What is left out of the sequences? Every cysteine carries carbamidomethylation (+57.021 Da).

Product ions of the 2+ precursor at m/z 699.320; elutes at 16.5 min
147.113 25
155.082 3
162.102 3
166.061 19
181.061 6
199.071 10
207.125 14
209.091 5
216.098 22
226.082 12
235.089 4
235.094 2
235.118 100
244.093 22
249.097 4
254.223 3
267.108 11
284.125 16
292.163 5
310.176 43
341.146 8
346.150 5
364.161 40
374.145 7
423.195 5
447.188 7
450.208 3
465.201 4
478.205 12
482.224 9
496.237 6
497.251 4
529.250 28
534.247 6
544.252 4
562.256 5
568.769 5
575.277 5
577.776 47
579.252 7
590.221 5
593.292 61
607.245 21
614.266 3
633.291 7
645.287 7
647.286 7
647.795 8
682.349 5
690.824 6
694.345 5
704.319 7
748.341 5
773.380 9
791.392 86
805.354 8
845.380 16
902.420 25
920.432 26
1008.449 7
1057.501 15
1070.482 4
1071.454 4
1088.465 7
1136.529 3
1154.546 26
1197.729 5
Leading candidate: NEPHEPTPGEYK (confidence 99%)
Explained intensity: 83% | Bonds covered: 9 of 11 | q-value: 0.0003 | Order taken from the database: N1-E2, G9-E10
Assigned peaks: 147.113 = y1, 155.082 = internal PG, 207.125 = internal PH-CO, 216.098 = a2, 226.082 = b2-H2O, 235.118 = internal PH, 244.093 = b2, 249.097 = internal HE-H2O, 267.108 = internal HE, 284.125 = internal PGE, 292.163 = y2-H2O, 310.176 = y2, 341.146 = b3, 346.150 = internal EPH-H2O, 364.161 = internal EPH, 447.188 = internal PGEY, 450.208 = a4, 478.205 = b4, 482.224 = internal PTPGE, 496.237 = y4, 529.250 = y9++, 568.769 = y10-H2O++, 575.277 = y5-H2O, 577.776 = y10++, 579.252 = a5, 590.221 = b5-NH3, 593.292 = y5, 607.245 = b5, 633.291 = y11-H2O++, 645.287 = internal PTPGEY, 694.345 = y6, 773.380 = y7-H2O, 791.392 = y7, 805.354 = b7, 902.420 = y8-H2O, 920.432 = y8, 1057.501 = y9, 1088.465 = b10, 1136.529 = y10-H2O, 1154.546 = y10

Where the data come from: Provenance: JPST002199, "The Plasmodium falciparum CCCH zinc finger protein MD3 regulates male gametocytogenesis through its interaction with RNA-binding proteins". Sample conditions: organism: Plasmodium falciparum. The digesting enzyme was trypsin. Precursor fragmentation: HCD.